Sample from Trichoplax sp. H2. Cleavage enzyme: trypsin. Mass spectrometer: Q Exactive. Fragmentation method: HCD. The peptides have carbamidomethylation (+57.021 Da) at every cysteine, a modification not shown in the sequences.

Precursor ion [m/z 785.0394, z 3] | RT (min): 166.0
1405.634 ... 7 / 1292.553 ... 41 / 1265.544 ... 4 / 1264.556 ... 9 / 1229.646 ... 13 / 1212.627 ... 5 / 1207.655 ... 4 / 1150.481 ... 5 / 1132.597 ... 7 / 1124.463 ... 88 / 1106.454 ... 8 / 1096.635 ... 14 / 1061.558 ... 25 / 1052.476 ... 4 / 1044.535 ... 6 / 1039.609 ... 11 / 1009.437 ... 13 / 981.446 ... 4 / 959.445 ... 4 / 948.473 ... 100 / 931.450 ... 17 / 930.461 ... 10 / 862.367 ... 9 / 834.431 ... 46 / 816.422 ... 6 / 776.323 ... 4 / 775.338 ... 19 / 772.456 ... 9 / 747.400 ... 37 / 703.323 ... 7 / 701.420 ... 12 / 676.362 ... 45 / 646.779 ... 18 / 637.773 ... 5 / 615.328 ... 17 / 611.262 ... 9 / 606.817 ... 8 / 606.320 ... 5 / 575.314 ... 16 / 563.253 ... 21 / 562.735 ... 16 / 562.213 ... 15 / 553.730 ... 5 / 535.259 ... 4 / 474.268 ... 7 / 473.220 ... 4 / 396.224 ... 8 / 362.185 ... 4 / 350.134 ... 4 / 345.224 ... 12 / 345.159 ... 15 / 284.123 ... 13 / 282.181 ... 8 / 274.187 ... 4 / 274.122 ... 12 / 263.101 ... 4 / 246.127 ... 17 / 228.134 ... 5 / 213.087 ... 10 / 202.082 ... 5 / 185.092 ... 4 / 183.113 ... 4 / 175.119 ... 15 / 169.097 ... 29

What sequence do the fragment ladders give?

The neutral mass is 2352.096 Da for the 3+ precursor at m/z 785.0394.

y-ion ladder, read starting at the C-terminus, from H2O plus a proton (19.018):
y1 175.119: +156.101 = R
y2 274.187: +99.068 = V
y3 345.224: +71.037 = A
y4 474.268: +129.044 = E
y5 575.314: +101.046 = T
y6 676.362: +101.048 = T
y7 747.400: +71.038 = A
y8 834.431: +87.031 = S
y9 948.473: +114.042 = N
y10 1061.558: +113.085 = L/I
y11 1132.597: +71.039 = A
y12 1229.646: +97.049 = P
Last y ion to whole peptide (MH+): 1123.46 = unidentified residues

b series, read from the N-terminus, beginning at a proton (1.007):
b 563.253: +562.246 = unidentified residues
b 775.338: +212.085 = a gap consistent with D + P
b 862.367: +87.029 = S
b 1009.437: +147.070 = F
b 1124.463: +115.026 = D
b 1292.553: +168.090 = a gap consistent with A + P
b 1405.634: +113.081 = L/I

Reading, N- to C-terminus: <562.246><212.085>SFDPALNSATTEAVR (unresolved stretches are given as masses). Mass does not tell L from I, so L stands for either.

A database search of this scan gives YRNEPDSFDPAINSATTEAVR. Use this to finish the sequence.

The gap of 562.246 is YRNE, calculated 562.250.
The gap of 212.085 is PD, calculated 212.080.
Whole peptide: calculated 2352.098 Da, measured 2352.096.

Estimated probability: 0.99
Fragment ions: 175.119 y1; 274.187 y2; 345.224 y3; 474.268 y4; 575.314 y5; 676.362 y6; 747.400 y7; 834.431 y8; 948.473 y9; 1061.558 y10; 1132.597 y11; 1229.646 y12; 615.328 y12^2; 563.253 b4; 775.338 b6; 862.367 b7; 1009.437 b8; 1124.463 b9; 562.735 b9^2; 611.262 b10^2; 1292.553 b11; 646.779 b11^2; 1405.634 b12; 703.323 b12^2; 816.422 y8-H2O; 930.461 y9-H2O; 931.450 y9-NH3; 1044.535 y10-NH3; 1212.627 y12-NH3; 606.320 y12-H2O^2; 606.817 y12-NH3^2; 1106.454 b9-H2O; 553.730 b9-H2O^2; 637.773 b11-H2O^2; 535.259 a4; 981.446 a8; 1264.556 a11; 169.097 int(PA); 185.092 int(PD-CO); 202.082 int(NS); 213.087 int(PD); 228.134 int(IN); 263.101 int(FD); 282.181 int(PAI); 284.123 int(DPA); 350.134 int(DSF); 396.224 int(PAIN); 562.213 int(PDSFD)
Looks chimeric with: CLAQGPGLAPTGVVTK, 2+, precursor 784.93. Ions: 274.122 b2; 345.159 b3; 473.220 b4; 701.420 y7; 772.456 y8; 1039.609 y11; 1096.635 y12